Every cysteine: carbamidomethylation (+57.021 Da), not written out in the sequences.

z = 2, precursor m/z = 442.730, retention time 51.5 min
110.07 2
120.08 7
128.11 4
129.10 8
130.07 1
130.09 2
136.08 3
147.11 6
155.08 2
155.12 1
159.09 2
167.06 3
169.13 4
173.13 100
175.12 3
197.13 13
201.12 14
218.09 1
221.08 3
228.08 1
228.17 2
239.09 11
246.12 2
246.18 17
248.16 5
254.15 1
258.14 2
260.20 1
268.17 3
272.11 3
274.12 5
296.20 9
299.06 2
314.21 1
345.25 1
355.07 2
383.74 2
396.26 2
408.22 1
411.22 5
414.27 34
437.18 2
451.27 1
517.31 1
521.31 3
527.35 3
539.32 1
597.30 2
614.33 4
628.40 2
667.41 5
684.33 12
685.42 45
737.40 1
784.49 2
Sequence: SISWYTK (confidence 98%)
Elemental formula: C42H61N9O12 | Bonds covered: 5 of 6 | Order not shown by the fragments: S1-I2
Assignments: 173.13 (a2) | 201.12 (b2) | 684.33 (y5) | 129.10 (y1-H2O) | 147.11 (y1) | 411.22 (y3) | 274.12 (internal-SW) | 248.16 (y2) | 136.08 (imm Y) | 130.09 (y1-NH3) | 437.18 (internal-SWY) | 159.09 (imm W) | 246.12 (internal-SW-CO) | 597.30 (y4)
Probably mixed in: TVGTLPGLK/2 at m/z 443.27, with 258.14 (b3) | 260.20 (y2) | 414.27 (y4) | 527.35 (y5) | 628.40 (y6) | 685.42 (y7) | 784.49 (y8)

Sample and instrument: The sample was taken from Phaffia rhodozyma. Sample conditions: strain: CBS 6938; genotype: wild type; material: cells; time: 12 h culture; extract: K-ε-GG ubiquitin remnant peptide enrichment. The proteins underwent trypsin digestion. How were the spectra acquired? On Q Exactive HF-X, using HCD.